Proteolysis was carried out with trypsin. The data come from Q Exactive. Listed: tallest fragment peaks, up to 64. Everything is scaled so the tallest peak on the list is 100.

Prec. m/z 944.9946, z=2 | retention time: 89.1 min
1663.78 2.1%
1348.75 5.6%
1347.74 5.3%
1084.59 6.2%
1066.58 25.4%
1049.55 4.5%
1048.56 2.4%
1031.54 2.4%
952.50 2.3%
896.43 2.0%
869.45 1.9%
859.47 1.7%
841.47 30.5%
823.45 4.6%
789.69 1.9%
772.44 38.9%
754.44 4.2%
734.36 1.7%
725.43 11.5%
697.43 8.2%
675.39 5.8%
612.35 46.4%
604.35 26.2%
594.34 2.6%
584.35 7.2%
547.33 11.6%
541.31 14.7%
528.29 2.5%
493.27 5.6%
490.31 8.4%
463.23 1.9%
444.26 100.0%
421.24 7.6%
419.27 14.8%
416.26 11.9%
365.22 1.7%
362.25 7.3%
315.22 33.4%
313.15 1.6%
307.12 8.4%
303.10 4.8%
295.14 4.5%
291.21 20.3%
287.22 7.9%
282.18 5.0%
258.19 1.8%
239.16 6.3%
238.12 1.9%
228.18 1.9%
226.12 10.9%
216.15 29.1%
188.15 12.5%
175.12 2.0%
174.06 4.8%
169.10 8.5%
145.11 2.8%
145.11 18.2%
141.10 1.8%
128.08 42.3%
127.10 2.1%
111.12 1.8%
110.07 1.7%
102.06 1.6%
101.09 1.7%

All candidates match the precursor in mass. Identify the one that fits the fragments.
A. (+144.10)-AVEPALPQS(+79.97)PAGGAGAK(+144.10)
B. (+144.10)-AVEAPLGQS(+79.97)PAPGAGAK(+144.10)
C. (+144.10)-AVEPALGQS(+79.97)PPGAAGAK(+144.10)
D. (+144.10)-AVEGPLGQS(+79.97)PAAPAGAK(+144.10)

A; (+144.10)-AVEPALPQS(+79.97)PAGGAGAK(+144.10). b and y ions matched in the spectrum: 14 for A, 10 for B, 10 for C and 7 for D.

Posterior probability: 99%
Marked peaks: immonium E 102.06, int. PA-CO 141.10, whole tag 145.11, int. PA 169.10, a1 188.15, b1 216.15, int. PQ 226.12, int. PAL 282.18, a2 287.22, y1 291.21, b2 315.22, y2 362.25, a3 416.26, y3 419.27, y9-H3PO4²⁺ 421.24, b3 444.26, y4 490.31, b4 541.31, y5 547.33, a5 584.35, b5-H2O 594.34, y6 604.35, b5 612.35, y7 675.39, a6 697.43, b6 725.43, y8 772.44, y9-H3PO4 841.47, y11-H3PO4 1066.58, y14-H3PO4 1347.74, y14-H3PO4 M+1 1348.75